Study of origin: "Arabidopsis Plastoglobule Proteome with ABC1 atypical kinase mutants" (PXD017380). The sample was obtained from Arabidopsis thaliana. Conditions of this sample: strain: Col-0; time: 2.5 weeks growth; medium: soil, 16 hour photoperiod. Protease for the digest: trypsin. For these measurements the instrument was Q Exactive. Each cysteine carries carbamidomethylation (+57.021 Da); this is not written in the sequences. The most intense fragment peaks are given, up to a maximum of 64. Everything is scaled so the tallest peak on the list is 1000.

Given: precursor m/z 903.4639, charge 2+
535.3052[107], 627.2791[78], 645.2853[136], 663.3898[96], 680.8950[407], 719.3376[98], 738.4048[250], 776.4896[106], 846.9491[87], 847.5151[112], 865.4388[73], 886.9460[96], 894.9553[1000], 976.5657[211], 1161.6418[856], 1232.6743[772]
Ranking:
1) NTDDKAGQEALKNVFR, 0.99
Modified residues: none | Elemental formula: C76H124N24O27 | Theoretical neutral mass: 1804.9068 Da | Explained intensity: 92% | Cleavages seen: 9 of 15 | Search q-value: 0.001
Fragment ions: [(894.9553, "precursor-NH3²⁺"), (1161.6418, "y10"), (1232.6743, "y11"), (680.8950, "y12²⁺"), (738.4048, "y13²⁺"), (976.5657, "y8"), (645.2853, "b6"), (847.5151, "y7"), (535.3052, "y4"), (776.4896, "y6"), (663.3898, "y5"), (627.2791, "b6-H2O")]